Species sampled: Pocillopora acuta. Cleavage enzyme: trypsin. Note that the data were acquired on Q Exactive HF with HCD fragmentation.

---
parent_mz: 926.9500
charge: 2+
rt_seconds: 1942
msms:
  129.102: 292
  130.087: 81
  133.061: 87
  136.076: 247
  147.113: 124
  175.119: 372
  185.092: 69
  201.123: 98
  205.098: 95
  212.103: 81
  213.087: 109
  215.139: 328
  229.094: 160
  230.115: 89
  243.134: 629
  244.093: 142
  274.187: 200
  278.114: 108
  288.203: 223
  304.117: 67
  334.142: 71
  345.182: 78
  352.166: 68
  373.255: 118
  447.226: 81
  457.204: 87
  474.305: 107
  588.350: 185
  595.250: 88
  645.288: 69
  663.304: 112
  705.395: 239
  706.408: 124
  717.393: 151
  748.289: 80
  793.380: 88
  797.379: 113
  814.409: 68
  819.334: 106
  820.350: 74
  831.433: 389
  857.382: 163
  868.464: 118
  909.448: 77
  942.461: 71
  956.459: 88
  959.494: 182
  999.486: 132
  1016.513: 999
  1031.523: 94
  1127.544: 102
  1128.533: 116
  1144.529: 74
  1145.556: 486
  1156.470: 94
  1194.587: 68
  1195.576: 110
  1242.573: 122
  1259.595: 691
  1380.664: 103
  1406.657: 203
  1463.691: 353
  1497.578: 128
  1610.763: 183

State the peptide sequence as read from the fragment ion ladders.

At charge 2+, a precursor m/z of 926.9500 gives a neutral mass of 1851.885 Da.

We read the y series from the C-terminus, starting from water plus a proton (19.018):
y1 175.119: +156.101 = R
y2 274.187: +99.068 = V
y3 373.255: +99.068 = V
y4 474.305: +101.050 = T
y5 588.350: +114.045 = N
y6 717.393: +129.043 = E
y7 831.433: +114.040 = N
y8 959.494: +128.061 = Q
y9 1016.513: +57.019 = G
y10 1145.556: +129.043 = E
y11 1259.595: +114.039 = N
y12 1406.657: +147.062 = F
y13 1463.691: +57.034 = G
y14 1610.763: +147.072 = F
From the last y ion to the whole peptide (MH+): 242.13 = perhaps E + L/I, or K + N (order unknown)

b-ion series, N-terminus onward, starting at 1.007 (a proton):
b2 243.134: +242.127 = perhaps E + L/I, or K + N (order unknown)
b4 447.226: +204.092 = perhaps F + G (order unknown)

Sequence with mass gaps: [gap 242.127]FGFNEGQNENTVVR.

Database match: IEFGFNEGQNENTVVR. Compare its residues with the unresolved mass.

IE accounts for the 242.127 gap (calc. 242.127).
Peptide mass: 1851.875 Da (calculated).

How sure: strong, 90%
Peak assignments: 175.119 [y(1)], 201.123 [int. TV], 205.098 [int. FG], 215.139 [a(2)], 243.134 [b(2)], 244.093 [int. NE], 274.187 [y(2)], 334.142 [int. EFG], 352.166 [int. FGF], 373.255 [y(3)], 447.226 [b(4)], 474.305 [y(4)], 588.350 [y(5)], 717.393 [y(6)], 797.379 [y(14)-NH3++], 814.409 [y(7)-NH3], 820.350 [b(7)-NH3], 831.433 [y(7)], 942.461 [y(8)-NH3], 959.494 [y(8)], 999.486 [y(9)-NH3], 1016.513 [y(9)], 1127.544 [y(10)-H2O], 1128.533 [y(10)-NH3], 1145.556 [y(10)], 1242.573 [y(11)-NH3], 1259.595 [y(11)], 1406.657 [y(12)], 1463.691 [y(13)], 1610.763 [y(14)]